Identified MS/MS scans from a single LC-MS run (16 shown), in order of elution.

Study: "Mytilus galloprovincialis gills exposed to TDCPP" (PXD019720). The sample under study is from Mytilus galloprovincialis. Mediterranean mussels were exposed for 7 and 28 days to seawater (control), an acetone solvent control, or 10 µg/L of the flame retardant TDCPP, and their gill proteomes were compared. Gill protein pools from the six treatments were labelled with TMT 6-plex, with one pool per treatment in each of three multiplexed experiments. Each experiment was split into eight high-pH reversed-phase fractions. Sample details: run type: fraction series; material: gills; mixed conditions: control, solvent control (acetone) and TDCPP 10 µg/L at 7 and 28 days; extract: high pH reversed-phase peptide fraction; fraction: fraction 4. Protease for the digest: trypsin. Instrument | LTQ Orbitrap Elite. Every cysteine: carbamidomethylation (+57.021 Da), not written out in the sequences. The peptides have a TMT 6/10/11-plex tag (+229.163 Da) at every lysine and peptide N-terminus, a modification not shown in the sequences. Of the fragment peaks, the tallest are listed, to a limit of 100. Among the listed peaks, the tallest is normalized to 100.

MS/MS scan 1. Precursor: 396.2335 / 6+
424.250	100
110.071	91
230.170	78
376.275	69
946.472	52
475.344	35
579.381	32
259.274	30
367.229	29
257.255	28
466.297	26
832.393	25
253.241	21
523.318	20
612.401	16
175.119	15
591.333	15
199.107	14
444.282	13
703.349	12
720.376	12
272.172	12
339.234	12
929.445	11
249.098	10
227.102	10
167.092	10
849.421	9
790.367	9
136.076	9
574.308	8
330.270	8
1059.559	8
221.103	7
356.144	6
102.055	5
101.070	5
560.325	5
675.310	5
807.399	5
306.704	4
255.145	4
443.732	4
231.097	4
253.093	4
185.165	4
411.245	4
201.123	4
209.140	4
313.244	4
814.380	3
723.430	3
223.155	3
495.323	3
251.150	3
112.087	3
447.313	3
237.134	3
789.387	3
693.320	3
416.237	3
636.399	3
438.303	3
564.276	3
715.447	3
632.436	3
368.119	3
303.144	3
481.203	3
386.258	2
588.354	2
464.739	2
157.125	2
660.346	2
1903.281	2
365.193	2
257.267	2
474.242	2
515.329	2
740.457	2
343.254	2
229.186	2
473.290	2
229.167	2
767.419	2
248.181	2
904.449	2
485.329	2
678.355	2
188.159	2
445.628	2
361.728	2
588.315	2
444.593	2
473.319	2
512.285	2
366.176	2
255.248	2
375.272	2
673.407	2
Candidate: HVLHDDKTEVQHVK - 99%
Monoisotopic mass: 2371.3581 Da
Mass error: -0.3 ppm
Bonds covered: 9 of 13
Peak identities:
376.275	y1
475.344	y2
612.401	y3
306.704	y3++
740.457	y4
367.229	b1
466.297	b2
579.381	b3
416.237	b5++
767.419	b9++
723.430	y4-NH3
339.234	a1
438.303	a2
365.193	VQH internal
366.176	LHD internal
368.119	HDD internal
481.203	LHDD internal
588.315	DDK internal
588.354	KTE internal
101.070	imm. Q
102.055	imm. E
110.071	imm. H
230.170	tag ion

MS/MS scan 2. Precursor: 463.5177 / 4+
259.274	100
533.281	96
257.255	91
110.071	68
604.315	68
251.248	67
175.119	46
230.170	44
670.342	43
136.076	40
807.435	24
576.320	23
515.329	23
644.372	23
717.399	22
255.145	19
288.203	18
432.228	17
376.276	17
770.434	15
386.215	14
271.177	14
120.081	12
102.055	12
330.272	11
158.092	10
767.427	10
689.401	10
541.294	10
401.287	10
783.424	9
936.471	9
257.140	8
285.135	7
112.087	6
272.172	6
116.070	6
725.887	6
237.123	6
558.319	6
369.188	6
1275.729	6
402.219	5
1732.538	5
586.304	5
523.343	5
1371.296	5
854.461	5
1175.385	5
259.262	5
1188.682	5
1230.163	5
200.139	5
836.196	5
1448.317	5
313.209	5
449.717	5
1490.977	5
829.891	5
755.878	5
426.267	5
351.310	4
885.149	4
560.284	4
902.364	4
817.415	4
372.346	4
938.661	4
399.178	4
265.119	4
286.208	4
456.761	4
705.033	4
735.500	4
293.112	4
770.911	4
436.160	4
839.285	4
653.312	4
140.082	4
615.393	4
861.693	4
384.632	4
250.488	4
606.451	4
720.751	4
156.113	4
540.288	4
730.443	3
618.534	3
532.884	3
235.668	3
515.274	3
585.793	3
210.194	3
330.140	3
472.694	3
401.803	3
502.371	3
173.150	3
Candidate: GRDKEYENIIR - 99%
Monoisotopic mass: 1850.0416 Da
Mass error: +0.1 ppm
Bonds covered: 8 of 10
Peak identities:
175.119	y1
288.203	y2
401.287	y3
515.329	y4
644.372	y5
807.435	y6
936.471	y7
558.319	b3
725.887	b8++
158.092	y1-NH3
271.177	y2-NH3
1275.729	y8-H2O
426.267	b2-NH3
541.294	b3-NH3
102.055	imm. E
112.087	imm. R-NH3
136.076	imm. Y
230.170	tag ion
Probably mixed in: SDTALHFNPR, 3+, precursor 462.92. Ions: y2 272.172, y3 386.215, b2 432.228, y4 533.281, b4 604.315, y5 670.342, b5 717.399, y6 783.424, b6 854.461

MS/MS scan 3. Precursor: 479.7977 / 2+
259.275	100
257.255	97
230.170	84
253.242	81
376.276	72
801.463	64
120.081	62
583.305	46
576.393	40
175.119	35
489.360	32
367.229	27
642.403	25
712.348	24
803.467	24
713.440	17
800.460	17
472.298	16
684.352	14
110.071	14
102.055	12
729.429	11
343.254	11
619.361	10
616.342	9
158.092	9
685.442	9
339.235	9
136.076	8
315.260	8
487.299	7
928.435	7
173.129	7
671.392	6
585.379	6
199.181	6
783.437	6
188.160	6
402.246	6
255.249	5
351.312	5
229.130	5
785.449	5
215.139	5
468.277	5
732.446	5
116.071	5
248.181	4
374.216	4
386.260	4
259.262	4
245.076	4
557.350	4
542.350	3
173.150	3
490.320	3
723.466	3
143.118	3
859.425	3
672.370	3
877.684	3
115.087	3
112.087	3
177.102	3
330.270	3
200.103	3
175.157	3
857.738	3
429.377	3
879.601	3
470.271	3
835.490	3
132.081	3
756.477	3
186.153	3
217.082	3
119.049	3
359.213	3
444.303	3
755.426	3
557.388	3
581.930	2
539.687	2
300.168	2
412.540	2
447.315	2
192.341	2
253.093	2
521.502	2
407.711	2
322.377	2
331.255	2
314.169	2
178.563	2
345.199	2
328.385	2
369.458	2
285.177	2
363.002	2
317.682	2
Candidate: LEIGAAR - 90%
Monoisotopic mass: 957.5810 Da
Mass error: -0.2 ppm
Bonds covered: 6 of 6
Peak identities:
175.119	y1
374.216	y4
487.299	y5
616.342	y6
343.254	b1
472.298	b2
585.379	b3
642.403	b4
713.440	b5
158.092	y1-NH3
229.130	y2-NH3
300.168	y3-NH3
470.271	y5-NH3
315.260	a1
444.303	a2
557.388	a3
685.442	a5
102.055	imm. E
112.087	imm. R-NH3
230.170	tag ion
Probably mixed in: HTDEFSIK, 3+, precursor 478.94. Ions: y1 376.276, b2 468.277, y2 489.360, y3 576.393, b3 583.305, b4 712.348, y4 723.466

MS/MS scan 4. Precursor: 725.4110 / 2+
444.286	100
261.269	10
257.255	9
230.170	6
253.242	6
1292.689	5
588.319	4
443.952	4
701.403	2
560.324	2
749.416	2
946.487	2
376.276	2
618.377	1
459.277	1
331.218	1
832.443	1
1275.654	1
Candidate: TQELMNQK - 90%
Monoisotopic mass: 1448.8063 Da
Mass error: +0.8 ppm
Bonds covered: 7 of 7
Peak identities:
376.276	y1
618.377	y3
749.416	y4
331.218	b1
459.277	b2
588.319	b3
701.403	b4
832.443	b5
946.487	b6
560.324	a3
230.170	tag ion

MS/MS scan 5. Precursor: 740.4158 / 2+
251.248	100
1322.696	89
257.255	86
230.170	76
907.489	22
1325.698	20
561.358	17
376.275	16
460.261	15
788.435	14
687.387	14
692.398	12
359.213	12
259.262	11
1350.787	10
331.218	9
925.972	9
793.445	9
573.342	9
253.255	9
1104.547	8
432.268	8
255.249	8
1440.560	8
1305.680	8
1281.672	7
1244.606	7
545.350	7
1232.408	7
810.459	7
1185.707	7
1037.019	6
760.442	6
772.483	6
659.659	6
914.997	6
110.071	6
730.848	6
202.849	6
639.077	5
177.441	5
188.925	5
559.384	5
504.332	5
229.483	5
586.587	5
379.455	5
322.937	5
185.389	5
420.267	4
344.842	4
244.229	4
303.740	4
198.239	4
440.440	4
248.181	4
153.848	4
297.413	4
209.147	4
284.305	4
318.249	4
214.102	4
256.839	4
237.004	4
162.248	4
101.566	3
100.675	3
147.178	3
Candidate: ETLNTMGQK - 99%
Monoisotopic mass: 1478.8169 Da
Mass error: +0.1 ppm
Bonds covered: 8 of 8
Peak identities:
376.275	y1
504.332	y2
561.358	y3
692.398	y4
793.445	y5
907.489	y6
359.213	b1
460.261	b2
573.342	b3
687.387	b4
788.435	b5
1104.547	b8
331.218	a1
432.268	a2
545.350	a3
760.442	a5
230.170	tag ion

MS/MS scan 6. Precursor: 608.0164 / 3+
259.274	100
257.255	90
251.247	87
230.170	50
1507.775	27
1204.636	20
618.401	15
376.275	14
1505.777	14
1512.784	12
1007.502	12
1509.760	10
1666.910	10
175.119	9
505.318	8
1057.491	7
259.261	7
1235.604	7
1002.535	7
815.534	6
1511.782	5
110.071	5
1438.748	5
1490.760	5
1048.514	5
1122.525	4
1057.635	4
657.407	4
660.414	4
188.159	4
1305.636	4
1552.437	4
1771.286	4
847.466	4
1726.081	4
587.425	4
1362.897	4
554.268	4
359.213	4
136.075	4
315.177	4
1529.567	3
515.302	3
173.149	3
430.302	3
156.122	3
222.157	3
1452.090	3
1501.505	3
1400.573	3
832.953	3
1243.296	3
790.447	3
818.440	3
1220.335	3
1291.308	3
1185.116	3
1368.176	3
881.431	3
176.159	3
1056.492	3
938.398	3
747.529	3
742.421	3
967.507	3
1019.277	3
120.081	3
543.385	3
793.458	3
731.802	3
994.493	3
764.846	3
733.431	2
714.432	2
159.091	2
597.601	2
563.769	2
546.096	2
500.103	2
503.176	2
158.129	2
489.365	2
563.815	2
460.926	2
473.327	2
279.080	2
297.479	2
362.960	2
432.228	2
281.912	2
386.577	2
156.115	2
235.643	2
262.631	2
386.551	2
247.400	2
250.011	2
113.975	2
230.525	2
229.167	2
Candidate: KLDCGGDLEK - 90%
Monoisotopic mass: 1821.0275 Da
Mass error: -0.1 ppm
Bonds covered: 9 of 9
Peak identities:
376.275	y1
505.318	y2
618.401	y3
733.431	y4
790.447	y5
847.466	y6
1007.502	y7
1122.525	y8
1235.604	y9
587.425	b1
815.534	b3
1204.636	b7
230.170	tag ion

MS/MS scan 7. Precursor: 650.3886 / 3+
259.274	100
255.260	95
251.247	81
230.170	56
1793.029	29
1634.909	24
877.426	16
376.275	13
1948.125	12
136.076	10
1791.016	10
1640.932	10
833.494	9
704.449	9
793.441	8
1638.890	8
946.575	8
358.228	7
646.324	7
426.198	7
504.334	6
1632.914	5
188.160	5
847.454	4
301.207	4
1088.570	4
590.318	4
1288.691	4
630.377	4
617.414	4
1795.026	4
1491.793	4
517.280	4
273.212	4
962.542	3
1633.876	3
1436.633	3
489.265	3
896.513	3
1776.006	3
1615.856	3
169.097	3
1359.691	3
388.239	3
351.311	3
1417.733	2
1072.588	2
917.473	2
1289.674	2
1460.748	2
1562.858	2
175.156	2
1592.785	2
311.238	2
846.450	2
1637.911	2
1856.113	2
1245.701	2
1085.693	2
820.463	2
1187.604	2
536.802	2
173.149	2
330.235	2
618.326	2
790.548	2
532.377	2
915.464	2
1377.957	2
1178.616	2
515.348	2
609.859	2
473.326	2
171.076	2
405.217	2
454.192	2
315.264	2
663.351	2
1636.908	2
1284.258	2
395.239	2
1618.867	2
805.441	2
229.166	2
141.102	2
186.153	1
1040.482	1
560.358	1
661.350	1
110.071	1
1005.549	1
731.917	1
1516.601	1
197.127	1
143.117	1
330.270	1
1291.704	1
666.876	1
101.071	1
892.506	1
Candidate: ASEEKIESLQK - 90%
Monoisotopic mass: 1948.1449 Da
Mass error: -0.5 ppm
Bonds covered: 10 of 10
Peak identities:
376.275	y1
504.334	y2
617.414	y3
704.449	y4
833.494	y5
946.575	y6
301.207	b1
388.239	b2
517.280	b3
646.324	b4
1245.701	b7
666.876	b8++
273.212	a1
618.326	a4
101.071	imm. Q
230.170	tag ion

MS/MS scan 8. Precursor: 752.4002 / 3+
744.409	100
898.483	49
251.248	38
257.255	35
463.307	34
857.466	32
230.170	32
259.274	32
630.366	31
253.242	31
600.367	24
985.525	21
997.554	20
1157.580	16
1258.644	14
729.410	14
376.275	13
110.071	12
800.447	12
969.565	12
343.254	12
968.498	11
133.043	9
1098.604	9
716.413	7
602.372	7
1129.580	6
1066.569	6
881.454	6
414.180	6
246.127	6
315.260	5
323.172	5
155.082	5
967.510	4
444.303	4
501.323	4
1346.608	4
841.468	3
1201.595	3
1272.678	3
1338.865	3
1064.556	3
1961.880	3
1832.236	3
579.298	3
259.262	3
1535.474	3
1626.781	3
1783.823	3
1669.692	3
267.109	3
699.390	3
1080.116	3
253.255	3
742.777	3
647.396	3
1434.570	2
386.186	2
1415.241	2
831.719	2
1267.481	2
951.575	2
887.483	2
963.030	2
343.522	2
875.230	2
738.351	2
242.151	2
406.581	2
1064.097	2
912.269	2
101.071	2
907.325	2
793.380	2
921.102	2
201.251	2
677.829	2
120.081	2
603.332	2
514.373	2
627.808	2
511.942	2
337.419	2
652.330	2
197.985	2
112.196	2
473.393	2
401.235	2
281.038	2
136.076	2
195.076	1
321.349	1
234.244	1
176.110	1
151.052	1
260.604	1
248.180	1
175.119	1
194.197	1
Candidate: ITGENPGVCIQGAEHSK - 99%
Monoisotopic mass: 2254.1782 Da
Mass error: +0.3 ppm
Bonds covered: 16 of 16
Peak identities:
376.275	y1
463.307	y2
600.367	y3
729.410	y4
800.447	y5
857.466	y6
985.525	y7
1098.604	y8
1258.644	y9
343.254	b1
444.303	b2
501.323	b3
630.366	b4
744.409	b5
841.468	b6
898.483	b7
997.554	b8
1157.580	b9
967.510	y7-H2O
968.498	y7-NH3
881.454	b7-NH3
315.260	a1
602.372	a4
716.413	a5
1129.580	a9
155.082	PG internal
242.151	IQ internal
267.109	EH internal
414.180	PGVC internal
101.071	imm. Q
110.071	imm. H
133.043	imm. C(cam)
230.170	tag ion

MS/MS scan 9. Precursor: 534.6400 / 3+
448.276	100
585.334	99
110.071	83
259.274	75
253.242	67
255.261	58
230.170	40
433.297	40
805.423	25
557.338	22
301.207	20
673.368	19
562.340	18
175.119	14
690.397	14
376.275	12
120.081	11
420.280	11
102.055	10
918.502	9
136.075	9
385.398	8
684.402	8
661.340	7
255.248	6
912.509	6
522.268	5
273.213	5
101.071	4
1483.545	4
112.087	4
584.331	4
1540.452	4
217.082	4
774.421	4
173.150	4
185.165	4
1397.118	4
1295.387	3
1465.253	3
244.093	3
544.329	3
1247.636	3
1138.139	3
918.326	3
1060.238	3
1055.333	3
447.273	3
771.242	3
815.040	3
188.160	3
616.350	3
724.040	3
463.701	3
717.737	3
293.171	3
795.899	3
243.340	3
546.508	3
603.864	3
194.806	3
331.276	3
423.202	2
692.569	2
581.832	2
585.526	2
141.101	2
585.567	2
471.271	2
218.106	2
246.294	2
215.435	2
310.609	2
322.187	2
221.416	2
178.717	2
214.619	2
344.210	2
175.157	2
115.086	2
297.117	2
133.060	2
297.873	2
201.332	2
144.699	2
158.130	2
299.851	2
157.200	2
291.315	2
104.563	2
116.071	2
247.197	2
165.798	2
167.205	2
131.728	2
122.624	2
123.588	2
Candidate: AFHVLDQEGK - 99%
Monoisotopic mass: 1600.8979 Da
Mass error: +0.2 ppm
Bonds covered: 9 of 9
Peak identities:
376.275	y1
433.297	y2
562.340	y3
690.397	y4
805.423	y5
918.502	y6
301.207	b1
448.276	b2
585.334	b3
293.171	b3++
684.402	b4
912.509	b6
544.329	y3-H2O
673.368	y4-NH3
273.213	a1
420.280	a2
557.338	a3
244.093	DQ internal
101.071	imm. Q
102.055	imm. E
110.071	imm. H
120.081	imm. F
230.170	tag ion

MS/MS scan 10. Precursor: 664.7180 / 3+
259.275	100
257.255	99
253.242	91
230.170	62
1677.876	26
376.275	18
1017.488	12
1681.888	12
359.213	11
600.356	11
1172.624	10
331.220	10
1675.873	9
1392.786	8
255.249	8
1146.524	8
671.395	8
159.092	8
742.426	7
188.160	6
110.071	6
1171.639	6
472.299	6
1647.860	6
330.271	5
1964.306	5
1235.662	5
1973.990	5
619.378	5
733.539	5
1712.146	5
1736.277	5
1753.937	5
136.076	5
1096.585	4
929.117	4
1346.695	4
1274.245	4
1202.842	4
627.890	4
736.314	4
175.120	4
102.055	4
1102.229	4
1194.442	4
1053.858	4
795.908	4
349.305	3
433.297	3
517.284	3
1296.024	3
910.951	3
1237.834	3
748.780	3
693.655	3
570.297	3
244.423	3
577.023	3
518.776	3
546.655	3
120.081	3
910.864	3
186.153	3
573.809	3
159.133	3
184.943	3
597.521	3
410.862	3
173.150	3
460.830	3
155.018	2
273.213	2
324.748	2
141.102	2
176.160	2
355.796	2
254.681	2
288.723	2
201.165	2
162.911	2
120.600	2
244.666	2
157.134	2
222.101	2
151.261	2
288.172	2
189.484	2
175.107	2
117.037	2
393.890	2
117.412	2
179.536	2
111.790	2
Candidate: ELQAACDEIKK - 90%
Monoisotopic mass: 1991.1330 Da
Mass error: -0.4 ppm
Bonds covered: 9 of 10
Peak identities:
376.275	y1
733.539	y2
1392.786	y8
359.213	b1
472.299	b2
600.356	b3
671.395	b4
742.426	b5
1017.488	b7
1146.524	b8
331.220	a1
102.055	imm. E
230.170	tag ion

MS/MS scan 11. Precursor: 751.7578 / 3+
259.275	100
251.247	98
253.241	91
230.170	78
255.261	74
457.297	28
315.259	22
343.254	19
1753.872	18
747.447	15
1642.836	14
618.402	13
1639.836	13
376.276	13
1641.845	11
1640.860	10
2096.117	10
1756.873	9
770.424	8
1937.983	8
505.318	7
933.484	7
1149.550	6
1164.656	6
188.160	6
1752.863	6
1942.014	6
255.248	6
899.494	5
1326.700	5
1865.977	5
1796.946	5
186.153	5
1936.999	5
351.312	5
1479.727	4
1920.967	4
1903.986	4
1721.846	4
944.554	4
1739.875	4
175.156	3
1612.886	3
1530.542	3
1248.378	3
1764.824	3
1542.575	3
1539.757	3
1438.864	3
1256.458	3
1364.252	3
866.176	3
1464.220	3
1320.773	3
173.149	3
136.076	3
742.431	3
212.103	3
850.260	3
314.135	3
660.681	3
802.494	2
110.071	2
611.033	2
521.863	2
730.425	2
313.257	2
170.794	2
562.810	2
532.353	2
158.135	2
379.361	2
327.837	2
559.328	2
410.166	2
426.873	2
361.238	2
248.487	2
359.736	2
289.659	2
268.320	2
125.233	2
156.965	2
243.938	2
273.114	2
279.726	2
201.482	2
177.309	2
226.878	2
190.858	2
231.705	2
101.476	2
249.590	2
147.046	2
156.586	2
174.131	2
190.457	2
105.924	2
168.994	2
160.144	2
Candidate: INPSEYSEKELEK - 99%
Monoisotopic mass: 2252.2509 Da
Mass error: +0.3 ppm
Bonds covered: 10 of 12
Peak identities:
376.276	y1
505.318	y2
618.402	y3
747.447	y4
1320.773	y7
742.431	y8++
1612.886	y9
1796.946	y11
343.254	b1
457.297	b2
770.424	b5
933.484	b6
1149.550	b8
730.425	y4-NH3
315.259	a1
136.076	imm. Y
230.170	tag ion

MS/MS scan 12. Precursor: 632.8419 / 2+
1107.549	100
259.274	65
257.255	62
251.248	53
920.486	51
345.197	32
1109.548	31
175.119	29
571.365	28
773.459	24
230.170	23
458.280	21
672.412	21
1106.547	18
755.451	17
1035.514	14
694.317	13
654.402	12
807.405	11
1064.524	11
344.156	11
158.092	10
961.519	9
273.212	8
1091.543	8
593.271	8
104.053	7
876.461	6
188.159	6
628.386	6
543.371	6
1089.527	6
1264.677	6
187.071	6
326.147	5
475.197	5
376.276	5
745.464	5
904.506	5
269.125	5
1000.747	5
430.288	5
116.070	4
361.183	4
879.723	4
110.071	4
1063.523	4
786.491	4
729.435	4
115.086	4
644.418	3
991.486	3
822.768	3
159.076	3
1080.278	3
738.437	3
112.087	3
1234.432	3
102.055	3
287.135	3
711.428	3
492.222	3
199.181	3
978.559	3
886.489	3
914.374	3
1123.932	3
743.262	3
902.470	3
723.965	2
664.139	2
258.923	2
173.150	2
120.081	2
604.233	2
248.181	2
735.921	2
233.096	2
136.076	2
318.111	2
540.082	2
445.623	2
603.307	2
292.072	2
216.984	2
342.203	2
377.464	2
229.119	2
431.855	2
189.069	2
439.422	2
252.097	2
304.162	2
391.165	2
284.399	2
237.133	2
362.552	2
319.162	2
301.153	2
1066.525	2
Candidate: DLLTTMGER - 99%
Monoisotopic mass: 1263.6696 Da
Mass error: -0.3 ppm
Bonds covered: 8 of 8
Peak identities:
175.119	y1
304.162	y2
361.183	y3
492.222	y4
593.271	y5
694.317	y6
807.405	y7
920.486	y8
345.197	b1
458.280	b2
571.365	b3
672.412	b4
773.459	b5
904.506	b6
961.519	b7
158.092	y1-NH3
287.135	y2-NH3
344.156	y3-NH3
475.197	y4-NH3
902.470	y8-H2O
654.402	b4-H2O
755.451	b5-H2O
886.489	b6-H2O
430.288	a2
543.371	a3
644.418	a4
745.464	a5
1264.677	p
318.111	MGE internal
391.165	TTMG internal
102.055	imm. E
104.053	imm. M
112.087	imm. R-NH3
230.170	tag ion

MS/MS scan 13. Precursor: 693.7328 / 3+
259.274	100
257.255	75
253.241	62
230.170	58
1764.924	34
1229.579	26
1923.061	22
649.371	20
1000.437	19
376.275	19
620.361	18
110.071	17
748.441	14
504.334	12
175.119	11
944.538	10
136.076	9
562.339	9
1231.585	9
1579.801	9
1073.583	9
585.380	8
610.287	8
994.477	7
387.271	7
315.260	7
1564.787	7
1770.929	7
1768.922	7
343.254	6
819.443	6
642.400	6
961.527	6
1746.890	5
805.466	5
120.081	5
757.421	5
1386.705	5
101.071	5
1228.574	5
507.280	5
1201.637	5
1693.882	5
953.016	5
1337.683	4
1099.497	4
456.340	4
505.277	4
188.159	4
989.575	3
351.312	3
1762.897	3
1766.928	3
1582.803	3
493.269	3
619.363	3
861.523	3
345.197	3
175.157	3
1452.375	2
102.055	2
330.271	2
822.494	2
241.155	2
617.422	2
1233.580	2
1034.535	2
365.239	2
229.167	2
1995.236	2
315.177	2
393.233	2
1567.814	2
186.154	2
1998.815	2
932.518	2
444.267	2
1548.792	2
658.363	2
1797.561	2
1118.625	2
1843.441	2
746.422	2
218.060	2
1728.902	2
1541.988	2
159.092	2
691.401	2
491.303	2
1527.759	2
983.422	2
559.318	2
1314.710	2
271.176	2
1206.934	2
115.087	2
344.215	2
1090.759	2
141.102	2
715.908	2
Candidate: ILEGYREQIVSGEK - 99%
Monoisotopic mass: 2078.1777 Da
Mass error: -0.6 ppm
Bonds covered: 12 of 13
Peak identities:
376.275	y1
562.339	y3
649.371	y4
748.441	y5
861.523	y6
989.575	y7
1118.625	y8
343.254	b1
456.340	b2
585.380	b3
642.400	b4
805.466	b5
715.908	b10++
944.538	b6-NH3
1073.583	b7-NH3
1201.637	b8-NH3
315.260	a1
101.071	imm. Q
102.055	imm. E
136.076	imm. Y
230.170	tag ion

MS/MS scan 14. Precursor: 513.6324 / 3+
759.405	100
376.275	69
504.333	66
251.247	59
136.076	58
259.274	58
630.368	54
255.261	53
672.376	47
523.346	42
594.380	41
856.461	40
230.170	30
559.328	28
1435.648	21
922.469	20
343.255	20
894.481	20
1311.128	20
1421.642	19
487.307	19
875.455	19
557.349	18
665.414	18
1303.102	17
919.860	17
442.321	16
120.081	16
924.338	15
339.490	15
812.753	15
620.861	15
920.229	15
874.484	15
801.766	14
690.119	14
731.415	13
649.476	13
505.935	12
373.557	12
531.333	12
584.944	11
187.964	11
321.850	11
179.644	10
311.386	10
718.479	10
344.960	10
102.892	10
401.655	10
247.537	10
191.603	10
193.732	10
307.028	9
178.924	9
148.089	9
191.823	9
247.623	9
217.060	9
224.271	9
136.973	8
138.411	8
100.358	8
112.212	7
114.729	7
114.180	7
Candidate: LVDDTTAAFK - 99%
Monoisotopic mass: 1537.8758 Da
Mass error: -0.2 ppm
Bonds covered: 8 of 9
Peak identities:
376.275	y1
523.346	y2
594.380	y3
665.414	y4
343.255	b1
442.321	b2
557.349	b3
672.376	b4
874.484	b6
856.461	b6-H2O
120.081	imm. F
230.170	tag ion

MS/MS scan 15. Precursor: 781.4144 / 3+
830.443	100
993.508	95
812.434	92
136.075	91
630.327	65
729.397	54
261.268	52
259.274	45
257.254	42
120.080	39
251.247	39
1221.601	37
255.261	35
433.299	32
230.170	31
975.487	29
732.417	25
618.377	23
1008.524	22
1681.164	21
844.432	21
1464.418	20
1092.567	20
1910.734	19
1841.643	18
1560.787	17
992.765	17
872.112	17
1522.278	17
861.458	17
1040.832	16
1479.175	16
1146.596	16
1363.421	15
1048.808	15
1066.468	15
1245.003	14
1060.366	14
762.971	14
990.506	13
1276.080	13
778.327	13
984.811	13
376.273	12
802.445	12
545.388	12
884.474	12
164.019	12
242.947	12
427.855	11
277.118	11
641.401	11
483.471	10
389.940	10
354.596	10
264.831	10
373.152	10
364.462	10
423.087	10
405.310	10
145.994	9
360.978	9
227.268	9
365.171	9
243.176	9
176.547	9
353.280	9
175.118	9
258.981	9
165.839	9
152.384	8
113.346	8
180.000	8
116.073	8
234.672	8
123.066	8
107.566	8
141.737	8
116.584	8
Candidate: EVGDVTYVELFENGQGK - 99%
Monoisotopic mass: 2341.2207 Da
Mass error: +0.3 ppm
Bonds covered: 12 of 16
Peak identities:
376.273	y1
433.299	y2
618.377	y4
732.417	y5
861.458	y6
1008.524	y7
630.327	b4
729.397	b5
830.443	b6
993.508	b7
1092.567	b8
1221.601	b9
844.432	y6-NH3
990.506	y7-H2O
812.434	b6-H2O
975.487	b7-H2O
802.445	a6
277.118	FE internal
120.080	imm. F
136.075	imm. Y
230.170	tag ion

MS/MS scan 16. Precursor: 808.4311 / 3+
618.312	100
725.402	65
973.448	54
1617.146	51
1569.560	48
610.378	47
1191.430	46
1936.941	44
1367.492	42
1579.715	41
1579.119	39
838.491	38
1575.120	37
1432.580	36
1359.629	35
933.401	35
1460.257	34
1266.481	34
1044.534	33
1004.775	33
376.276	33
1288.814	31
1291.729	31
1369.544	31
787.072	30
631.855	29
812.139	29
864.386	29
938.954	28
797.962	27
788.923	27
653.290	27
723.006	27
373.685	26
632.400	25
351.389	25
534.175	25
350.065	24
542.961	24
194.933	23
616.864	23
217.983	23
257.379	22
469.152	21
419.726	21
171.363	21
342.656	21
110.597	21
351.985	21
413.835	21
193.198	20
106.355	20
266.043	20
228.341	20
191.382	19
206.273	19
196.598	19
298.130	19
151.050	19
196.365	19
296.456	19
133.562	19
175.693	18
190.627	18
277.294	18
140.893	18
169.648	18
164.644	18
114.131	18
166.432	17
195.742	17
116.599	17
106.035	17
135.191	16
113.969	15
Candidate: GEMAPEEVTGELLLDSFK - 90%
Monoisotopic mass: 2422.2707 Da
Mass error: +0.3 ppm
Bonds covered: 7 of 17
Peak identities:
376.276	y1
610.378	y3
725.402	y4
838.491	y5
618.312	b4
973.448	b7
1359.629	b11